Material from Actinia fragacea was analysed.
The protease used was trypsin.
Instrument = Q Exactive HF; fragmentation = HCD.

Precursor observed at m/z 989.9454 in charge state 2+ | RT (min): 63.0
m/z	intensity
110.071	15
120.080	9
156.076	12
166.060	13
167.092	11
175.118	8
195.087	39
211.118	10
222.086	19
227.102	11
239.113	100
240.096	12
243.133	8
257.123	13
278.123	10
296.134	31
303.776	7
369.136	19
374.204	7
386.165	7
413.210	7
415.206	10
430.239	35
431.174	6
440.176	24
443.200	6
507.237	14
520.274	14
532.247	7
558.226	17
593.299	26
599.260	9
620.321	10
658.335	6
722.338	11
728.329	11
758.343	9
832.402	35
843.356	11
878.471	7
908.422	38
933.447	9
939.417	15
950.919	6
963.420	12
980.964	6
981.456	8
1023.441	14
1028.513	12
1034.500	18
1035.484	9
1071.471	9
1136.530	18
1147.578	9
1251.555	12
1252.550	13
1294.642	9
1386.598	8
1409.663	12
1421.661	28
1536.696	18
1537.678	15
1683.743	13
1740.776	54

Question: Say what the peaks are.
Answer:
y1 +R: 175.12
y4 +PGT: 430.24
y5 +Y: 593.30
y6 +E: 722.34
y7 +W: 908.42
y8 +D: 1023.44
y9 +L: 1136.53
y10 +D: 1251.56
y12 +GL: 1421.66
y13 +D: 1536.70
y14 +F: 1683.74
y15 +G: 1740.78
y16++ +H: 939.42
b2 +TH: 239.11
b3 +G: 296.13
b4 +F: 443.20
b5 +D: 558.23
b7 +GL: 728.33
b8 +D: 843.36
b10 +LD: 1071.47
b12 +WE: 1386.60
y4-NH3: 413.21
b3-H2O: 278.12
a2: 211.12
a4: 415.21
int. HG-CO: 167.09
int. HG: 195.09
imm H: 110.07
imm F: 120.08
y10 isotope: 1252.55

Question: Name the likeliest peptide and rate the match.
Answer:
#1 THGFDGLDLDWEYPGTR	secure, 99%

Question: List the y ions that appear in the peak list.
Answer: y1, y4, y5, y6, y7, y8, y9, y10, y12, y13, y14, y15 and y16.